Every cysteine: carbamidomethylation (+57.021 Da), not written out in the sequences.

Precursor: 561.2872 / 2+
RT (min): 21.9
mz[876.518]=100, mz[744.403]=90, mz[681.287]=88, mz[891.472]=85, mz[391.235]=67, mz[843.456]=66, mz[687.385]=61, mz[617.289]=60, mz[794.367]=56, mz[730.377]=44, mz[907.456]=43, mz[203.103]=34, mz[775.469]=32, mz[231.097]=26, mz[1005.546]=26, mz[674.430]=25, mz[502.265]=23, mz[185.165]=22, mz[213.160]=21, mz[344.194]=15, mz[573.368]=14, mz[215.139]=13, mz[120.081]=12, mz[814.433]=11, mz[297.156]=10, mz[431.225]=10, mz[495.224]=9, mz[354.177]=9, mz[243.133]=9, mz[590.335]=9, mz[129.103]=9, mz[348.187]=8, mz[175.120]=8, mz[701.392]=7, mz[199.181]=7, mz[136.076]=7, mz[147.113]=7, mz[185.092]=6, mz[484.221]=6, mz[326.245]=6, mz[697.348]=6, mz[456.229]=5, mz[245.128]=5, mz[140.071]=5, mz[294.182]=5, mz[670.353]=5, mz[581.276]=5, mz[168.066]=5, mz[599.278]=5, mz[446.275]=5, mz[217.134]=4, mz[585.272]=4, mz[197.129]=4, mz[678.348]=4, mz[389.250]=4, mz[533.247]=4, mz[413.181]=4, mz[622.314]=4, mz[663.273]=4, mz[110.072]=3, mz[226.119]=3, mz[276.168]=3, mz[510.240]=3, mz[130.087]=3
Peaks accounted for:
ion	m/z
y_1 +K	147.113
y_2 +F	294.182
y_3 +P	391.235
y_5 +AQ	590.335
y_6 +P	687.385
y_6^2	344.194
y_7 +G	744.403
y_8 +F	891.472
b_2 +TE	231.097
y_1-18	129.103
y_1-17	130.087
y_4-17	502.265
y_6-17	670.353
b_6-18	585.272
a_2	203.103
internal-GPA	226.119
internal-PAQ	297.156
internal-GPAQ	354.177
Imm-F	120.081
Candidates: {"TEFGPAQPFK": 0.99}
Elemental formula: C53H76N12O15
Theoretical neutral mass: 1120.5553 Da
Mass error: +4.0 ppm
Matched intensity: 38%
Bonds covered: 7 of 9
Order not shown by the fragments: T1-E2, A6-Q7
Another precursor seems to contribute: LETTTALLTR, charge 2, m/z 559.83; its peaks: y_1 175.120, b_2 243.133, y_2 276.168, y_3 389.250, y_5 573.368, y_7 775.469, y_8 876.518

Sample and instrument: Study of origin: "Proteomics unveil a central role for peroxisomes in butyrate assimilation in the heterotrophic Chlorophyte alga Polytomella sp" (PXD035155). The sample derives from Polytomella sp. SAG 198.80. Sample details: strain: SAG 198.80; material: cells; medium: HAP medium with acetate (1 gC/L); time: exponential growth phase. The peptides result from digestion with trypsin. MS used: Q Exactive HF.